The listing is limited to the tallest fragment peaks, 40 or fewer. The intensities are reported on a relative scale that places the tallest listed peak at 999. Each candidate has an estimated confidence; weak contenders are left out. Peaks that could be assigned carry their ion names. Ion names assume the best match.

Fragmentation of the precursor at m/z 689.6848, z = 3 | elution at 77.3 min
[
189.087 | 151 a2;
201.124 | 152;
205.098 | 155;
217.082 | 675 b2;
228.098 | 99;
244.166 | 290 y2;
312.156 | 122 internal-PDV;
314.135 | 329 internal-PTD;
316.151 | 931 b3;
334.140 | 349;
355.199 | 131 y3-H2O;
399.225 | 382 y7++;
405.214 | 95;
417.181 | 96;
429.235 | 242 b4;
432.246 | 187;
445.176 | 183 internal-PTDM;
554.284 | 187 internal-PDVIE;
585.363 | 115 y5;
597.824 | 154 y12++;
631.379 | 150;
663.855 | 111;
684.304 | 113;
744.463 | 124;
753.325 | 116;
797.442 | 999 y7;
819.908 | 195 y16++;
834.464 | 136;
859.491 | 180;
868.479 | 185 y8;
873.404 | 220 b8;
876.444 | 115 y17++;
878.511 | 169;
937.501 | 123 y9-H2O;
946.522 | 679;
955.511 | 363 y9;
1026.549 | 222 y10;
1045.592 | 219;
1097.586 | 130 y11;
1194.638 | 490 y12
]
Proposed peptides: {"SEVLPTDMPAASAPDVIEPK": 0.99}
Modifications: none; Formula: C90H147N21O32S; Calculated mass: 2066.0242 Da; Precursor mass error: +4.1 ppm; Matched intensity: 69%; Measured neutral mass: 2066.033 Da; Order not fixed by the main ion series: S1-E2, P5-M8, P14-D15, V16-E18, P19-K20

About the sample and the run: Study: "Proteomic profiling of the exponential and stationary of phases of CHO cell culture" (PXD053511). Taxon: Cricetulus griseus. Sample conditions: strain: CHO-K1GS (non-antibody producing); material: cell pellet; medium: CD FortiCHO with 4 mM L-glutamine; treatment: cycloheximide before harvest; dose: 100 µg/ml for 5 min; time: 96 h (exponential phase). Proteins were proteolysed with trypsin. Peptides were fragmented with HCD and the spectra were recorded on Orbitrap Eclipse.